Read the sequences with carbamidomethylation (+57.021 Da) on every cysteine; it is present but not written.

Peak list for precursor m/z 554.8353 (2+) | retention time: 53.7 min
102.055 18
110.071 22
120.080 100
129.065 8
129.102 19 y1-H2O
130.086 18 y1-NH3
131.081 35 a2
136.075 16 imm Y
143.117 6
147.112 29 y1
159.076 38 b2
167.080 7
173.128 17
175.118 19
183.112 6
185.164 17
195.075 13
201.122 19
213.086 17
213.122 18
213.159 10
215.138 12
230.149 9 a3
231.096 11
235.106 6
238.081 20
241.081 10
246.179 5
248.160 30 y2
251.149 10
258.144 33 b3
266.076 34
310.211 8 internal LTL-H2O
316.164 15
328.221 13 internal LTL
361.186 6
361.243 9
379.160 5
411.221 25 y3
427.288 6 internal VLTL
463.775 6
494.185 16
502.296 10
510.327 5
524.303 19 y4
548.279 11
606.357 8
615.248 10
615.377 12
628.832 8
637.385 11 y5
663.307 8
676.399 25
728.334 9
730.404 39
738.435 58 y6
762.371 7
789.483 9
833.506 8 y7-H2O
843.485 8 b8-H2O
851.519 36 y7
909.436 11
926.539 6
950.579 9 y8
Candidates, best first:
1) SAVLTLLYTK (confidence 99%)
Mods: none
Calculated monoisotopic mass: 1107.6540 Da
Mass error: +1.9 ppm
Explained intensity: 40%
Backbone bonds with an ion: 8 of 9
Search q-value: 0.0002

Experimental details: The material is from Actinia fragacea. The sample: extract: SDT buffer protein extract, trypsin digest. Proteins were subjected to digestion with trypsin. Run on Q Exactive HF.